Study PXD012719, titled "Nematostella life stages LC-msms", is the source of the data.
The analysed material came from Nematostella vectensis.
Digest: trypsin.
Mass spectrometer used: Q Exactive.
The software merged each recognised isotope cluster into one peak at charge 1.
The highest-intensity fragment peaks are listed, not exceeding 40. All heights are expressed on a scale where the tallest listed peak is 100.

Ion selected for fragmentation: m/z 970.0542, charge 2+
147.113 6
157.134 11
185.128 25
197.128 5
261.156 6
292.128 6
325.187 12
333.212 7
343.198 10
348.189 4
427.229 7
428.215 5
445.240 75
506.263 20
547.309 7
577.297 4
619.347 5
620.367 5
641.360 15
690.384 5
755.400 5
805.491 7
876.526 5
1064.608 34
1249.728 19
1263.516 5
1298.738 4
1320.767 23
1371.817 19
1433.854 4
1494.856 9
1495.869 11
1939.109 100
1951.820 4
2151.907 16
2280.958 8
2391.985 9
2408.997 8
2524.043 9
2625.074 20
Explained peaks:
y1 +K 147.113
y2 +N 261.156
y3 +S 348.189
y4 +P 445.240
y6 +PV 641.360
y7 +N 755.400
y10 +PVL 1064.608
y12 +GK 1249.728
y13 +A 1320.767
y14 +I 1433.854
b3 +LTQ 343.198
b4 +Y 506.263
b5 +I 619.347
b6 +A 690.384
b12 1298.738
b14 +PV 1494.856
y4-H2O 427.229
y4-NH3 428.215
b2-H2O 197.128
b3-H2O 325.187
precursor 1939.109
int. IA-CO 157.134
int. IA 185.128
int. QY 292.128
b14 iso1 1495.869
Candidate: LTQYIAGKPVLNPVPSNK
Estimated confidence: 0.99
Mods: none | Elemental formula: C89H147N23O25 | Precursor mass error: -0.0 ppm | Share of listed intensity explained: 76% | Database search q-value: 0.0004 | Protein match: Sodium/potassium-transporting ATPase subunit beta (NEMVEDRAFT_v1g237547, A7SVE8) | Taxon: Nematostella vectensis | Observed mass: 1938.094 Da | Order not shown by the fragments: L1-Q3, G7-K8, P9-L11, P13-V14